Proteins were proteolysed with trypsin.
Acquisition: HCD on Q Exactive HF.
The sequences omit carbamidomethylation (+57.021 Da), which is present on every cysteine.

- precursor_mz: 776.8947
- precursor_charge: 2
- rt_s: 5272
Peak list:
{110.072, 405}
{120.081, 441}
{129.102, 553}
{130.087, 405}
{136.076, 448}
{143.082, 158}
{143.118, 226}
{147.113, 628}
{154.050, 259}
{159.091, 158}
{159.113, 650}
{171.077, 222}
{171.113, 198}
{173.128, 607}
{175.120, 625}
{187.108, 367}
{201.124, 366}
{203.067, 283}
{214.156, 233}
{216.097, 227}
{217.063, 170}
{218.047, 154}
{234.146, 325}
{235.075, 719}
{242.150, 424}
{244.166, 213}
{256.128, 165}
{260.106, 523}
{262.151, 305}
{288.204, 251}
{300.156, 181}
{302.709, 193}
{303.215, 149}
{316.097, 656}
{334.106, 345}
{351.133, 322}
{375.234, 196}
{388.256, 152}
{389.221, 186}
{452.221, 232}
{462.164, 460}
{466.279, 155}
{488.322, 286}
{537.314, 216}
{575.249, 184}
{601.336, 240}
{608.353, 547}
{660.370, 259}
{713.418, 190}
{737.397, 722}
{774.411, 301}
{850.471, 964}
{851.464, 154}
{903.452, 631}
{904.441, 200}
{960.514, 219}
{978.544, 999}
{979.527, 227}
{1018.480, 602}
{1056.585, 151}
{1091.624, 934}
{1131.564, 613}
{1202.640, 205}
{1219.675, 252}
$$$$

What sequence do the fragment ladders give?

The neutral mass calculated from the precursor m/z 776.8947 and charge 2+ is 1551.775 Da.

With water plus a proton (19.018) as the starting point, the y ladder from the C-terminus reads:
y1 147.113: +128.095 = K
y2 303.215: +156.102 = R
y3 466.279: +163.064 = Y
y4 537.314: +71.035 = A
y5 608.353: +71.039 = A
y6 737.397: +129.044 = E
y7 850.471: +113.074 = L/I
y8 978.544: +128.073 = Q
y9 1091.624: +113.080 = L/I
y10 1219.675: +128.051 = Q
Step from the final y ion to the whole peptide (MH+): 333.11 = tentatively M(+15.99) + W, order unknown

b series, N-terminal residue first, counted from a proton (1.007):
b2 203.067: +202.060 = tentatively A + M, or D + S, order unknown
b3 334.106: +131.039 = M
b4 462.164: +128.058 = Q
b5 575.249: +113.085 = L/I

Combined: [202.060 Da]MQLQLEAAYRK. These steps give only the mass of each gap. L is written for L/I.

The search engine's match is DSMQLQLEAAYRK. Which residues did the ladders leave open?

202.060 Da is DS, whose residues add up to 202.059.
Peptide mass: 1551.772 Da (calculated).

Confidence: almost certain, 99%
Interpreted peaks: 978.544 is y8; 850.471 is y7; 1091.624 is y9; 737.397 is y6; 316.097 is b3-H2O; 147.113 is y1; 129.102 is y1-H2O; 608.353 is y5; 462.164 is b4; 136.076 is imm(Y); 130.087 is y1-NH3; 334.106 is b3; 203.067 is b2; 1219.675 is y10; 601.336 is y10-H2O^2; 960.514 is y8-H2O; 537.314 is y4; 1202.640 is y10-NH3; 575.249 is b5; 466.279 is y3; 303.215 is y2
Likely interfering peptide: SVSM(+15.99)LDENGDILSR/2 at m/z 776.38, with 175.120 is y1; 187.108 is b2; 262.151 is y2; 375.234 is y3; 488.322 is y4; 660.370 is y6; 774.411 is y7; 903.452 is y8; 1018.480 is y9; 1131.564 is y10